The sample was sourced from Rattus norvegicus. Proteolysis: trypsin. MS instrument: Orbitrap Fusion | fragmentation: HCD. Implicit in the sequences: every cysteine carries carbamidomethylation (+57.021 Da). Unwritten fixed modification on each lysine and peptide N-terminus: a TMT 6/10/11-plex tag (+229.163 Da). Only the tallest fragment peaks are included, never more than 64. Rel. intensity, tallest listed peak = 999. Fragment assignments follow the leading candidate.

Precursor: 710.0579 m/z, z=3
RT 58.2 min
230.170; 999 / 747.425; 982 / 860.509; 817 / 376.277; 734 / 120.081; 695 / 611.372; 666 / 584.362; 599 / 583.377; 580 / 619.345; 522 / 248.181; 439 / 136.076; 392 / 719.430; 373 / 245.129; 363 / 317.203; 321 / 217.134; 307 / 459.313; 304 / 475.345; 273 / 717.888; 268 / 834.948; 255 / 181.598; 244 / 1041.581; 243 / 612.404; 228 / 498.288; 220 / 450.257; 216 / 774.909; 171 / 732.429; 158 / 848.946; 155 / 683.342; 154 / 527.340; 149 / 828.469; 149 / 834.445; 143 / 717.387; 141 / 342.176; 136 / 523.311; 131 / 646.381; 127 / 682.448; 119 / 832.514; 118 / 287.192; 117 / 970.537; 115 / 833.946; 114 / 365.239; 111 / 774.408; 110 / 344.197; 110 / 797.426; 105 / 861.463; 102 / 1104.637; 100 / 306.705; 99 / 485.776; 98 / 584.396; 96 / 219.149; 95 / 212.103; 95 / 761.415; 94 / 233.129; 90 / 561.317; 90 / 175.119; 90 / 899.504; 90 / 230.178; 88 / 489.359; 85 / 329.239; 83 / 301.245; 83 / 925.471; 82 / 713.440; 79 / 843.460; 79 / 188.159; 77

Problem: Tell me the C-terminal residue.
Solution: K, that is, lysine.

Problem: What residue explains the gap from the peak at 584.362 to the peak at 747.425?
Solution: The two peaks differ by 163.063; this matches tyrosine (Y), residue mass 163.063.

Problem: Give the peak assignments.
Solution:
120.081 → immonium F
136.076 → immonium Y
230.170 → cleaved tag
317.203 → b1
342.176 → y3^2
344.197 → int. PFV
376.277 → y1
459.313 → y2-CH4SO
523.311 → y2
527.340 → b3
584.362 → b4
619.345 → y3-CH4SO
683.342 → y3
719.430 → a5
732.429 → y4-CH4SO
747.425 → b5
832.514 → a6
860.509 → b6
925.471 → y5
1104.637 → b8

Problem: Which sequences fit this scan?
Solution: SPIGYLPFVEICM(ox)K (99%)